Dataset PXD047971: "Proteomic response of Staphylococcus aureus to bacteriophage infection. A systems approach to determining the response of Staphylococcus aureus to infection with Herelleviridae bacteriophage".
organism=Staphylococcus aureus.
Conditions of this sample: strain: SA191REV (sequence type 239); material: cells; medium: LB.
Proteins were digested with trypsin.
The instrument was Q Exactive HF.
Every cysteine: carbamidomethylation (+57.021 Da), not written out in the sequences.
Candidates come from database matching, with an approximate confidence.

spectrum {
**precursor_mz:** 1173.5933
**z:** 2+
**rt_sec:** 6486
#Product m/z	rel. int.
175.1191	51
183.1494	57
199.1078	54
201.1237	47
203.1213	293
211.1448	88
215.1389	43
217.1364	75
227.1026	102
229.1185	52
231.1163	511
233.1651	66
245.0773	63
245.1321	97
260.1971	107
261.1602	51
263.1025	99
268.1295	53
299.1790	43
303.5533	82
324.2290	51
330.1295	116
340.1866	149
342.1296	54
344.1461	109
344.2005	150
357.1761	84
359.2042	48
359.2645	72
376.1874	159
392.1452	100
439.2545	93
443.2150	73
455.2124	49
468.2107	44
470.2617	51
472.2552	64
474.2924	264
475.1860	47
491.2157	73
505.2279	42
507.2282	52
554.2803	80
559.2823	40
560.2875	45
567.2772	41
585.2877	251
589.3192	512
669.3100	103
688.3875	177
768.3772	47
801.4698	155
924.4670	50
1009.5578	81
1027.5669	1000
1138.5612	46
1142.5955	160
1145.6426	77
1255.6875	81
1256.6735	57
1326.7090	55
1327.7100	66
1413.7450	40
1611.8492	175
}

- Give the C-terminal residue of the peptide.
  K (lysine).

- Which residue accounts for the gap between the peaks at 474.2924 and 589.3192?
  The step is 115.0268; asparagine (N) with deamidation has residue mass 115.0269 and matches it.

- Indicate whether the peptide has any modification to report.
  Yes, specifically deamidation on N17.

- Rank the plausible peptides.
  VMLFDEPTSALDPELVN[Deamidated]DVLK (near certain, 99%)

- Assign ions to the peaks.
  260.1971 is y(2)+, 359.2645 is y(3)+, 474.2924 is y(4)+, 589.3192 is y(5)+, 688.3875 is y(6)+, 801.4698 is y(7)+, 1027.5669 is y(9)+, 1142.5955 is y(10)+, 1255.6875 is y(11)+, 1326.7090 is y(12)+, 1413.7450 is y(13)+, 1611.8492 is y(15)+, 231.1163 is b(2)+, 344.2005 is b(3)+, 1009.5578 is y(9)-H2O+, 203.1213 is a(2)+, 199.1078 is internal PT, 201.1237 is internal LD-CO, 217.1364 is internal ML-CO, 227.1026 is internal EP, 229.1185 is internal LD, 233.1651 is internal LF-CO, 245.0773 is internal DE, 245.1321 is internal ML, 261.1602 is internal LF, 263.1025 is internal FD, 330.1295 is internal VN[Deamidated]D, 340.1866 is internal PEL, 342.1296 is internal DEP, 357.1761 is internal PTSA, 376.1874 is internal LFD, 392.1452 is internal FDE, 439.2545 is internal PELV, 443.2150 is internal LVN[Deamidated]D, 455.2124 is internal LDPE, 470.2617 is internal PTSAL, 505.2279 is internal LFDE, 507.2282 is internal MLFD, 554.2803 is internal PELVN[Deamidated], 585.2877 is internal PTSALD, 669.3100 is internal PELVN[Deamidated]D, 1327.7100 is y(12)+ isotope

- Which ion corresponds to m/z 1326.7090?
  The peak at m/z 1326.7090 is assigned to y(12)+, which represents the last 12 residues (ALDPELVNDVLK), charge 1+.

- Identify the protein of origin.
  Amino acid ABC transporter ATP-binding protein (CV021_14585, A0A7Z1SC00), residues 158 to 178 (other genes whose proteins hold it: 6).